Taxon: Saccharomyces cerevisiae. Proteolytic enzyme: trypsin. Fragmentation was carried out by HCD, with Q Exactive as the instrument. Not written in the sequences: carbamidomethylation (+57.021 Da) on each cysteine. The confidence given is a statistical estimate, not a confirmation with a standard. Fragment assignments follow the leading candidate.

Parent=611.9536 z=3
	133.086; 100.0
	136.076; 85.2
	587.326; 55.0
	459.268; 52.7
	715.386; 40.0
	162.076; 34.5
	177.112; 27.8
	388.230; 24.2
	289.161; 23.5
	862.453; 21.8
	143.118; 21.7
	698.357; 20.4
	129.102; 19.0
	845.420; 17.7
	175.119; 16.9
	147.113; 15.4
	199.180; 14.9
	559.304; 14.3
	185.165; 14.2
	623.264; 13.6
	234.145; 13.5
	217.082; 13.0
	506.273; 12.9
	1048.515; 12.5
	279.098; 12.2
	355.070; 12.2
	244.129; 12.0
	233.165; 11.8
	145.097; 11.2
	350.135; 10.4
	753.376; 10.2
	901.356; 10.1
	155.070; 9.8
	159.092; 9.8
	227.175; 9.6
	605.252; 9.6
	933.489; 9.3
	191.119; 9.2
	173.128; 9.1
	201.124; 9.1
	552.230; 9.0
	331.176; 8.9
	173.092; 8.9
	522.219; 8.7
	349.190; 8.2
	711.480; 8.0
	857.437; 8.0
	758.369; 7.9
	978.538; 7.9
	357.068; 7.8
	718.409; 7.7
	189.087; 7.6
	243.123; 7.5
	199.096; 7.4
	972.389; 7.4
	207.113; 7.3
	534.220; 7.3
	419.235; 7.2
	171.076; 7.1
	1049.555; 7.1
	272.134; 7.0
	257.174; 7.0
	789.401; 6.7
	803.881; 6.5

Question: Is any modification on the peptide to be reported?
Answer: Negative.

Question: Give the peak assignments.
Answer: 175.119 y1 +R, 289.161 y2 +N, 388.230 y3 +V, 459.268 y4 +A, 587.326 y5 +Q, 715.386 y6 +Q, 862.453 y7 +F, 933.489 y8 +A, 1048.515 y9 +D, 217.082 b2 +TD, 552.230 b5 +YTA, 623.264 b6 +A, 901.356 b8 +YD, 972.389 b9 +A, 272.134 y2-NH3, 698.357 y6-NH3, 845.420 y7-NH3, 534.220 b5-H2O, 605.252 b6-H2O, 189.087 a2, 145.097 int TA-CO, 173.092 int TA, 244.129 int TAA, 279.098 int DY, 350.135 int AYD, 136.076 Y immonium

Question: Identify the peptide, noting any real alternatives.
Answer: TDYTAAYDAFQQAVNR
Conf.: very strong
Alternatives: -